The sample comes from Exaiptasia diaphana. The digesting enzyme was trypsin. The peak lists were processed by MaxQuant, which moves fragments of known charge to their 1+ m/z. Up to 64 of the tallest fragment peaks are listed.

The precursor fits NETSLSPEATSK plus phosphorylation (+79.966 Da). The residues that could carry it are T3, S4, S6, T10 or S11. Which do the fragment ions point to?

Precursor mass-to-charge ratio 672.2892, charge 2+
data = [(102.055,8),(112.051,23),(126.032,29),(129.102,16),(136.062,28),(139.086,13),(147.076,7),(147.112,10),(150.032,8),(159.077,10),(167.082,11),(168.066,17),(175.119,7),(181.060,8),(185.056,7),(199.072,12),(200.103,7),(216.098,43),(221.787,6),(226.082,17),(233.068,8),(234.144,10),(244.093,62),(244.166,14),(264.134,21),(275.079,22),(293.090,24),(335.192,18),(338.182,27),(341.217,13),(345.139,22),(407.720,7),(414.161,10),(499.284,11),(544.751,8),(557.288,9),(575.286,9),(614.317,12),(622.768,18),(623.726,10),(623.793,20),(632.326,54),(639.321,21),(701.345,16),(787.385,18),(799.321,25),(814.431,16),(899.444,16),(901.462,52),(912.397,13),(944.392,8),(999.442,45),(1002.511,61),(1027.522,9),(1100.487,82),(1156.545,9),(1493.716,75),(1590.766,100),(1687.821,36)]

Ion(s) y7 at 799.321 and y8 at 912.397: match for S6, no match for S4. For b3 at 345.139, y7 at 799.321 and y9 at 999.442, S6 gives a match and placement on T3 gives none. Supporting ion data: y3 at 335.192 and y6 at 632.326. Fit: S6, not T10. The modification lies on S6, hence NETSLS[Phospho]PEATSK.

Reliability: 0.99
Matched peaks:
102.06  imm. E
129.10  y1-H2O
147.11  y1
216.10  a2
226.08  b2-H2O
234.14  y2
244.09  b2
335.19  y3
345.14  b3
407.72  y8-H3PO4++
414.16  b4-H2O
614.32  y6-H2O
632.33  y6
701.35  y7-H3PO4
799.32  y7
814.43  y8-H3PO4
901.46  y9-H3PO4
912.40  y8
999.44  y9
1002.51  y10-H3PO4
1100.49  y10